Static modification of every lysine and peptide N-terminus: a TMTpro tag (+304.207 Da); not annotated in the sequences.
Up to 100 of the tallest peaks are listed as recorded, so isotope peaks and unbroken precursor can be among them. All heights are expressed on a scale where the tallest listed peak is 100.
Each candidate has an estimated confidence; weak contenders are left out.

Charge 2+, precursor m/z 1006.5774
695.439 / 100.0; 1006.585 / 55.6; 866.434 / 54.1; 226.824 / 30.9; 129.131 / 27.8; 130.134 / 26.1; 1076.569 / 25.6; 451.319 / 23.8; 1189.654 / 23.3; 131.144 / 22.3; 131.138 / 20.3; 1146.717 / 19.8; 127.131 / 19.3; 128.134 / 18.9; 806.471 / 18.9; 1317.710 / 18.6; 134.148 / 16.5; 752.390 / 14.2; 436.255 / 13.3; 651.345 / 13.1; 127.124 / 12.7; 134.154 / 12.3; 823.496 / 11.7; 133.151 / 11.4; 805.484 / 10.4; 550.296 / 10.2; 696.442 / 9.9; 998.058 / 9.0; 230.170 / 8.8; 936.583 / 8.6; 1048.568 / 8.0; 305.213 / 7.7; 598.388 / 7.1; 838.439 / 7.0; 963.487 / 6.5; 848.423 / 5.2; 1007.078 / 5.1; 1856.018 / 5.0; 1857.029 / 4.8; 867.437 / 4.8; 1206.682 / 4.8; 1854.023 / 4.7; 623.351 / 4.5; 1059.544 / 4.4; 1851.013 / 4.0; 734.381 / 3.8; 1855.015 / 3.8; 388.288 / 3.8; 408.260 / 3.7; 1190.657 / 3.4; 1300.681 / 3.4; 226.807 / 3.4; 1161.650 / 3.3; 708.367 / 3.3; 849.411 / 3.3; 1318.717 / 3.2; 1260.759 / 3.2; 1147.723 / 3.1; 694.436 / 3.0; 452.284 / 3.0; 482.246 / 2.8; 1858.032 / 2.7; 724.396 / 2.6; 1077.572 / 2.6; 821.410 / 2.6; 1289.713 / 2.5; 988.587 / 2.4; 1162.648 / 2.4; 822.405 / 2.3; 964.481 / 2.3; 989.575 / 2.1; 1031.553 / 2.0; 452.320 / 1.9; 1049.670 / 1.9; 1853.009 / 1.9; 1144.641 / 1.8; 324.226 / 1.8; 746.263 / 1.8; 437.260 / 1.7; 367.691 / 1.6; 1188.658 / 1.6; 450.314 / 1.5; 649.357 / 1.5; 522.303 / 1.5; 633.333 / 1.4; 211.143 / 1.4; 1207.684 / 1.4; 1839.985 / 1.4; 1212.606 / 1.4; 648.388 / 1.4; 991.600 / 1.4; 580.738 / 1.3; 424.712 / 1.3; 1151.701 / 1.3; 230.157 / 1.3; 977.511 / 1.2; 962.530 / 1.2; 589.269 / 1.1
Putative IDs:
* MNTTNPLLQPFK, high, 99%
Theoretical neutral mass: 2011.1422 Da
Source protein: Peptidyl-dipeptidase (dcp, Q6MII6)
Residues: 1-12
Organism: Bdellovibrio bacteriovorus
Order not fixed by the main ion series: none
Marked peaks:
- 695.439: y3+
- 866.434: b5+
- 129.131: reporter ion
- 130.134: reporter ion
- 1076.569: b7+
- 451.319: y1+
- 1189.654: b8+
- 131.144: reporter ion
- 131.138: reporter ion
- 1146.717: y7+
- 127.131: reporter ion
- 128.134: reporter ion
- 806.471: y4-NH3+
- 1317.710: b9+
- 134.148: reporter ion
- 752.390: b4+
- 436.255: b1+
- 651.345: b3+
- 127.124: reporter ion
- 134.154: reporter ion
- 823.496: y4+
- 133.151: reporter ion
- 805.484: y4-H2O+
- 550.296: b2+
- 696.442: y3+ M+1
- 998.058: precursor-NH3++
- 936.583: y5+
- 1048.568: a7+
- 305.213: whole tag
- 598.388: y2+
- 838.439: a5+
- 963.487: b6+
- 848.423: b5-H2O+
- 867.437: b5+ M+1
- 623.351: a3+
- 1059.544: b7-NH3+
- 734.381: b4-H2O+
- 408.260: a1+
- 1190.657: b8+ M+1
- 1300.681: b9-NH3+
- 849.411: b5-NH3+
- 1318.717: b9+ M+1
- 1260.759: y8+
- 1147.723: y7+ M+1
- 452.284: int. PLLQ
- 724.396: a4+
- 1077.572: b7+ M+1
- 1289.713: a9+
- 452.320: y1+ M+1
- 1049.670: y6+
- 324.226: int. PLL
- 437.260: b1+ M+1
- 522.303: a2+
- 633.333: b3-H2O+
- 211.143: int. PL

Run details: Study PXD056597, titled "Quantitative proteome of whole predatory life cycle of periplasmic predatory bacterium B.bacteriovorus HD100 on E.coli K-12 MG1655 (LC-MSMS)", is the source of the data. The sample under study is from Bdellovibrio bacteriovorus HD100. Recorded for this sample: strain: HD100 and K-12 MG1655; material: cell pellet; genotype: wild type; medium: Ca/HEPES buffer. Protein cleavage by trypsin. The mass spectrometer was Orbitrap Fusion Lumos.